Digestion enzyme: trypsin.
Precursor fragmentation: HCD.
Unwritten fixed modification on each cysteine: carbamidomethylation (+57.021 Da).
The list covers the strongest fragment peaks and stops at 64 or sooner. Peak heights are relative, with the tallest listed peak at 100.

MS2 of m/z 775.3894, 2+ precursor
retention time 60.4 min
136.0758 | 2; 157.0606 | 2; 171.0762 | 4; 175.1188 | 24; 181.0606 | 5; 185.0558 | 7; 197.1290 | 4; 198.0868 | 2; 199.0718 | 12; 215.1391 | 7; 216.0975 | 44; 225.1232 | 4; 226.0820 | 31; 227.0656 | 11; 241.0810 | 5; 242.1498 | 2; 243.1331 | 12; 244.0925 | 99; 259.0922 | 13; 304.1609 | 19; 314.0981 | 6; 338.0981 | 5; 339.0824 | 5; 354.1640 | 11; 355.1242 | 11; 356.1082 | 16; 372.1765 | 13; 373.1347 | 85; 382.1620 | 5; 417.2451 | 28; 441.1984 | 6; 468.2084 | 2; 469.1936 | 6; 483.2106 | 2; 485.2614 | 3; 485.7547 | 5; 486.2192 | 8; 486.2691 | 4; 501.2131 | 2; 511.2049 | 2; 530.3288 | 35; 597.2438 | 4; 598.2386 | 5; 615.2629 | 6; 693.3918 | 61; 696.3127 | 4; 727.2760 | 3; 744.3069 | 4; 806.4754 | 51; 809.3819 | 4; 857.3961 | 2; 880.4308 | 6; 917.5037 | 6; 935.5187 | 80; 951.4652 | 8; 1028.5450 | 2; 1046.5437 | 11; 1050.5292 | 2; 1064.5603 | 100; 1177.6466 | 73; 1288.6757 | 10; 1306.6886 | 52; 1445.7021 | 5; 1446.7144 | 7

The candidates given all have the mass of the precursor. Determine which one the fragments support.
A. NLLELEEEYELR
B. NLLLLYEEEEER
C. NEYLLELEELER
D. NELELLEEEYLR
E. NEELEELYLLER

Candidate E, NEELEELYLLER. Matched b and y ion counts: 2 for A, 2 for B, 5 for C, 6 for D and 16 for E.

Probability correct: 99%
Explained peaks: Imm-Y at 136.0758; y1 at 175.1188; EL-28 internal at 215.1391; a2 at 216.0975; EL-18 internal at 225.1232; b2-18 at 226.0820; b2-17 at 227.0656; EE-18 internal at 241.0810; EL internal at 243.1331; b2 at 244.0925; EE internal at 259.0922; y2 at 304.1609; EEL-18 internal at 354.1640; b3-18 at 355.1242; b3-17 at 356.1082; EEL internal at 372.1765; b3 at 373.1347; y3 at 417.2451; b4-18 at 468.2084; b4-17 at 469.1936; LEEL internal at 485.2614; b4 at 486.2192; y4 at 530.3288; b5-17 at 598.2386; b5 at 615.2629; y5 at 693.3918; b6-17 at 727.2760; b6 at 744.3069; y6 at 806.4754; b7 at 857.3961; y7-18 at 917.5037; y7 at 935.5187; y8-18 at 1046.5437; y8 at 1064.5603; y9 at 1177.6466; y10-18 at 1288.6757; y10 at 1306.6886